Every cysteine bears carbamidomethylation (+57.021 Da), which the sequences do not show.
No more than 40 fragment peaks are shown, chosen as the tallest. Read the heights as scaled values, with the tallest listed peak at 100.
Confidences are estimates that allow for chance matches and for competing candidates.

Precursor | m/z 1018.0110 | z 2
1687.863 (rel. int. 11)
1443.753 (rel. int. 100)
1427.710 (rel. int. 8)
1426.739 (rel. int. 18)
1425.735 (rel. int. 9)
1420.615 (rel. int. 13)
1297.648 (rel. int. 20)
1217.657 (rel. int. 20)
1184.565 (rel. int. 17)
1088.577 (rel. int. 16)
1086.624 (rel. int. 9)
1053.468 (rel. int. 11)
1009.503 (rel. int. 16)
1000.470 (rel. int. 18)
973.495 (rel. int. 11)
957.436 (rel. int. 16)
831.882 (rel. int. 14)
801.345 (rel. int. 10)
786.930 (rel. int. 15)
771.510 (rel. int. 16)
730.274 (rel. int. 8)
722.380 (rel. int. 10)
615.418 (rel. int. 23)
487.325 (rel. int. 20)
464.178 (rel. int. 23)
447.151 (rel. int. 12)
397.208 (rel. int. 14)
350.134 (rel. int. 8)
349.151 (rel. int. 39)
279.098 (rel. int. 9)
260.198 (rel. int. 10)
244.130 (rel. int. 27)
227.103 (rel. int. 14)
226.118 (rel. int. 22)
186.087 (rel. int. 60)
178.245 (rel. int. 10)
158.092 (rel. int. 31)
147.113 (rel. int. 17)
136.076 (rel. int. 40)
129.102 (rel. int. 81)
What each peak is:
147.113: y(1)
260.198: y(2)
487.325: y(4)
615.418: y(5)
771.510: y(7)
1086.624: y(10)
1217.657: y(11)
1443.753: y(13)
722.380: y(13)(2+)
186.087: b(2)
349.151: b(3)
464.178: b(4)
1420.615: b(13)
831.882: b(15)(2+)
129.102: y(1)-H2O
1425.735: y(13)-H2O
1426.739: y(13)-NH3
447.151: b(4)-NH3
801.345: b(7)-NH3
158.092: a(2)
1009.503: parent-NH3(2+)
227.103: internal-PE
244.130: internal-DK
279.098: internal-YD
350.134: internal-AYD
136.076: Imm-Y
Potential peptides:
* NAYDKPEMGEEGVKNLLK	firm
Chemical formula: C88H143N23O30S | Calculated mass: 2034.0092 Da | Intensity explained: 77% | Bond coverage: 12 of 17 | Precursor neutral mass: 2034.007 Da

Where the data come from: In terms of species, the sample is from Prevotella intermedia ATCC 25611 = DSM 20706. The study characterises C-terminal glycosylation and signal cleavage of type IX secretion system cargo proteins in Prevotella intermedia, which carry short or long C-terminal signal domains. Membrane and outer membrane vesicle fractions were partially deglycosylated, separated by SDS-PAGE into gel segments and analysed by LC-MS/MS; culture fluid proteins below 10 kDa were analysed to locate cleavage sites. Recorded for this sample: strain: ATCC 25611; medium: brain-heart infusion and tryptic soy broth with hemin, vitamin K and cysteine; time: 24 h growth. Enzyme used for proteolysis: trypsin. Data were collected on Orbitrap Fusion Lumos.